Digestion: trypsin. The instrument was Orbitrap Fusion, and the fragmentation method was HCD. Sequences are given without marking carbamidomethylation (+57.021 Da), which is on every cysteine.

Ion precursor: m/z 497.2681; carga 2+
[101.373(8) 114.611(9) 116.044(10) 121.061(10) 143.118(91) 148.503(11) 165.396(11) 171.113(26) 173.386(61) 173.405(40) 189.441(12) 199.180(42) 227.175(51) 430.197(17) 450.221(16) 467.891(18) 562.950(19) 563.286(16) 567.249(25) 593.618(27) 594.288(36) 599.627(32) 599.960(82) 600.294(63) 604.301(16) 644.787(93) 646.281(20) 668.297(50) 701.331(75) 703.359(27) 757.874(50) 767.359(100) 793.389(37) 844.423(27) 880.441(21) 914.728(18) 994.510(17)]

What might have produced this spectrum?
ILVTGDM[+15.9949]TK
Certainty: near certain

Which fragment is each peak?
199.180 a2 | 227.175 b2 | 567.249 y5 | 668.297 y6 | 703.359 y7-CH4SO | 767.359 y7 | 880.441 y8

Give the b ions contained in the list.
b2.

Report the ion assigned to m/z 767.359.
The peak at m/z 767.359 belongs to y7, i.e. the last 7 residues (VTGDMTK), charge 1+.

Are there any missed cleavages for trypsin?
It has none.